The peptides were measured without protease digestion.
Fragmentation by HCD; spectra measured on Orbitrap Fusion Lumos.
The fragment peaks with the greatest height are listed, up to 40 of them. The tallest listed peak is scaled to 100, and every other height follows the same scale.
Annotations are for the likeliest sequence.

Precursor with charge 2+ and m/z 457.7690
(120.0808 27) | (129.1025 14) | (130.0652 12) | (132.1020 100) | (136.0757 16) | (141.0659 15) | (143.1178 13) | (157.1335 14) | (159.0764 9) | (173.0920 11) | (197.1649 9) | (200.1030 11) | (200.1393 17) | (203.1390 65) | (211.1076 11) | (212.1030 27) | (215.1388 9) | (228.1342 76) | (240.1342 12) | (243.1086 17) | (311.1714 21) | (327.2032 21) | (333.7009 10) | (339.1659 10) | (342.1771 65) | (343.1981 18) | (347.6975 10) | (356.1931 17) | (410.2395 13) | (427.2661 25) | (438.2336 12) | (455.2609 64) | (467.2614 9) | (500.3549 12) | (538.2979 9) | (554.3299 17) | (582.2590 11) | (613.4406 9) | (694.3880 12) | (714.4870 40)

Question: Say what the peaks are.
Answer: 132.1020 -> y(1); 203.1390 -> y(2); 228.1342 -> b(2); 342.1771 -> b(3); 455.2609 -> b(4); 554.3299 -> b(5); 343.1981 -> y(4)-H2O; 211.1076 -> b(2)-NH3; 438.2336 -> b(4)-NH3; 694.3880 -> b(7)-H2O; 200.1393 -> a(2); 427.2661 -> a(4); 141.0659 -> int. GT-H2O; 159.0764 -> int. GT; 173.0920 -> int. TA; 243.1086 -> int. QN; 327.2032 -> int. NIV; 356.1931 -> int. QNI

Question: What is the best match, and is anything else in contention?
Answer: VQNIVGTAL - 99%

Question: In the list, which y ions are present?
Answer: y1 and y2.

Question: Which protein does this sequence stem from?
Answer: Surfeit locus protein 4 (SURF4, O15260), residues 183 to 191.

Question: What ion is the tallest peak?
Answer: The ion y(1) accounts for m/z 132.1020: the last residue (L), charge 1+.